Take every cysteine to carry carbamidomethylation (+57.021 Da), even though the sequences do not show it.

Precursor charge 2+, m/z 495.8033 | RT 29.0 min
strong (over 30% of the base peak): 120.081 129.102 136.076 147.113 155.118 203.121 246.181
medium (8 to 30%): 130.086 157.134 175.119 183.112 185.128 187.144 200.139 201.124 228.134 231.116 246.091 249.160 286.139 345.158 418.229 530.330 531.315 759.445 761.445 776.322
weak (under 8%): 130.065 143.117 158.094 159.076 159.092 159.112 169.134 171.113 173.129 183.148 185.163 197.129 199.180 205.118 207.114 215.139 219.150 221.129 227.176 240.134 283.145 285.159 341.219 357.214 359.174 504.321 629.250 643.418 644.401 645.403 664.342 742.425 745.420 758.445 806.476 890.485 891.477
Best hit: LAYLGVQVK, 99%
Modified residues: none
Theoretical neutral mass: 989.5910 Da
Mass error: +1.1 ppm
Share of listed intensity explained: 29%
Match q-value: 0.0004
Fragment assignments: 147.113: y1 +K, 246.181: y2 +V, 530.330: y5 +GVQ, 643.418: y6 +L, 806.476: y7 +Y, 185.128: b2 +LA, 745.420: b7, 129.102: y1-H2O, 130.086: y1-NH3, 357.214: y3-NH3, 157.134: a2, 136.076: immonium Y
Probable second peptide in the scan: VMNLIGDVK [z=2] - 231.116: b2, 345.158: b3, 418.229: y4, 531.315: y5, 644.401: y6, 758.445: y7

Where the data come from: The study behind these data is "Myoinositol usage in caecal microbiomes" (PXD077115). Sample species: Gallus gallus. Recorded for this sample: material: enrichment culture cell pellet from caecal digesta; treatment: 13C-labelled myo-inositol, 1 mM; dose: 1 mM; time: 8 hour incubation; medium: anaerobic minimal medium, 39 °C. Cleavage enzyme: trypsin. Tandem mass spectra were obtained on Q Exactive HF by means of HCD fragmentation.